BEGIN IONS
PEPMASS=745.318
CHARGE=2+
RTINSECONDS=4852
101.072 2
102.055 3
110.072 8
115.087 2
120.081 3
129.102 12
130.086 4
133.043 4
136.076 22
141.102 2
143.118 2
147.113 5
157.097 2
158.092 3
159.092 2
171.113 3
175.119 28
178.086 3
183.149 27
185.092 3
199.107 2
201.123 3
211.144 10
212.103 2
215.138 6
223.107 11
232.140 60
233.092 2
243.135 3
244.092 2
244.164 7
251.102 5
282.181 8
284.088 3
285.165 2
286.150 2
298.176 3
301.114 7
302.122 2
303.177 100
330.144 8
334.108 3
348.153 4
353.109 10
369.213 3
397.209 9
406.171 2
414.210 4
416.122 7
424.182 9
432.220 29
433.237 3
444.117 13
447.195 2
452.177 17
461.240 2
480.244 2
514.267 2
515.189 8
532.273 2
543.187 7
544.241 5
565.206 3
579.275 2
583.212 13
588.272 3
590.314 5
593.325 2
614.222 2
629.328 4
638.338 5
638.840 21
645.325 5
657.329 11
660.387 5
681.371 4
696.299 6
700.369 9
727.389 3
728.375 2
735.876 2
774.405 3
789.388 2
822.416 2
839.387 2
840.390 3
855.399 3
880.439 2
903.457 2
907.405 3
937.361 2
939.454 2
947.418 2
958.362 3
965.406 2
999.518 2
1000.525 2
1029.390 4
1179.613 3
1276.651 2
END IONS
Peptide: YSPIADM[+15.9949]LC[+47.9847]EAGR
Match probability: 90%
Lower-ranked matches: none
Modifications: oxidation on M7 and trioxidation on C9
Monoisotopic mass: 1488.6225 Da
Matched intensity: 59%
Protein match: Peroxisomal bifunctional enzyme (Ehhadh, Q9DBM2)
Protein's organism: Mus musculus
Precursor neutral mass: 1488.621 Da
Residues whose order the peaks leave open: Y1-S2, D6-M7
Peak labels:
102.055,Imm-E
136.076,Imm-Y
157.097,internal-SP-CO
158.092,y1-NH3
175.119,y1
183.149,internal-PI-CO
185.092,internal-SP
211.144,internal-PI
223.107,a2
232.140,y2
233.092,b2-H2O
251.102,b2
282.181,internal-PIA
285.165,y3-H2O
286.150,y3-NH3
298.176,internal-SPI
303.177,y3
330.144,b3-H2O
334.108,internal-ADM[+15.9949]
348.153,b3
369.213,internal-SPIA
397.209,internal-PIAD
414.210,y4-H2O
432.220,y4
461.240,b4
514.267,b5-H2O
532.273,b5
544.241,internal-PIADM[+15.9949]
565.206,y5-H2O
583.212,y5
657.329,internal-PIADM[+15.9949]L
696.299,y6
958.362,y8
1029.390,y9

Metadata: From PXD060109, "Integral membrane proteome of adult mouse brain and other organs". This sample is of Mus musculus origin. Proteins were digested with trypsin.